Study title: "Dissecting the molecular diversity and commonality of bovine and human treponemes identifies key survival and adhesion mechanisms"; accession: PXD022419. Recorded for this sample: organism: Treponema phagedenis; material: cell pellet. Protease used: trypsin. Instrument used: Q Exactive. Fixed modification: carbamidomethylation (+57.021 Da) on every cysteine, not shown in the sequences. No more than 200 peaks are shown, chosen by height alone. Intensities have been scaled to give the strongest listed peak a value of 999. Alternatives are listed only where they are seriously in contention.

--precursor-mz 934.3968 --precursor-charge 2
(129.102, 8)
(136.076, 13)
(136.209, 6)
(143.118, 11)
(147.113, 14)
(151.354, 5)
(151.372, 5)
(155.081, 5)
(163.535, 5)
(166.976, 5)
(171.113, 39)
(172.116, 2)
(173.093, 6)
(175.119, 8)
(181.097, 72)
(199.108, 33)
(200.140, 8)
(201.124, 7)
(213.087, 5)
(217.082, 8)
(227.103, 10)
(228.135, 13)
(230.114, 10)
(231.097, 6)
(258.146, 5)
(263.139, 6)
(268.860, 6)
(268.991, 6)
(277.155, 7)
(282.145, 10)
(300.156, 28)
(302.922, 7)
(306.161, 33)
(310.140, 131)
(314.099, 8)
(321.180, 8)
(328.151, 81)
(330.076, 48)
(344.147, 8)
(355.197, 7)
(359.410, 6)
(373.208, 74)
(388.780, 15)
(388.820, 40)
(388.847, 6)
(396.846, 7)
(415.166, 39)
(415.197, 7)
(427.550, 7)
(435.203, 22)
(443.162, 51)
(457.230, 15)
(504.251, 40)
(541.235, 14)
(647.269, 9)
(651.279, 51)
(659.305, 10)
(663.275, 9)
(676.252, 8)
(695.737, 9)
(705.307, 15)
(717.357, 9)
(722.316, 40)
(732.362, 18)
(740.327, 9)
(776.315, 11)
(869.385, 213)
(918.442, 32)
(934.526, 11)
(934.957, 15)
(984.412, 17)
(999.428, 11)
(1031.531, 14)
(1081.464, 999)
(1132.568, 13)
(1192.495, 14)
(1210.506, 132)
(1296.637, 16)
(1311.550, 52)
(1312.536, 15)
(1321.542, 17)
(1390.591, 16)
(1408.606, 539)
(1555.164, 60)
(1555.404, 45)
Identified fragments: 175.12 = y1 +R, 306.16 = y2 +M, 435.20 = y3 +E, 651.28 = y5 +SE, 722.32 = y6 +A, 869.39 = y7 +F, 984.41 = y8 +D, 1081.46 = y9 +P, 541.24 = y9++, 1210.51 = y10 +E, 1311.55 = y11 +T, 1408.61 = y12 +P, 1192.50 = y10-H2O, 647.27 = y11-H2O++, 1390.59 = y12-H2O, 171.11 = int(PT-CO), 181.10 = int(PT-H2O), 199.11 = int(PT), 213.09 = int(PD), 217.08 = int(SE), 227.10 = int(EP), 231.10 = int(TE), 300.16 = int(DAL), 310.14 = int(PTE-H2O), 328.15 = int(PTE), 172.12 = int(PT-CO) iso1
Potential peptides:
1. CDALPTEPDFASEEMR (0.99)
Modifications: only the fixed ones; Molecular formula: C77H118N20O30S2; Precursor error: +1.4 ppm; Matched intensity: 74%; Bonds covered: 11 of 15; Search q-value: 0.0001; Measured neutral mass: 1866.779 Da
Further peaks fit a co-eluting peptide: IDDTQYTLWEVMPEK, 2+, precursor 934.44. Ions: 147.11 = y1, 344.15 = b3, 373.21 = y3, 504.25 = y4, 732.36 = y6, 918.44 = y7, 1031.53 = y8, 1132.57 = y9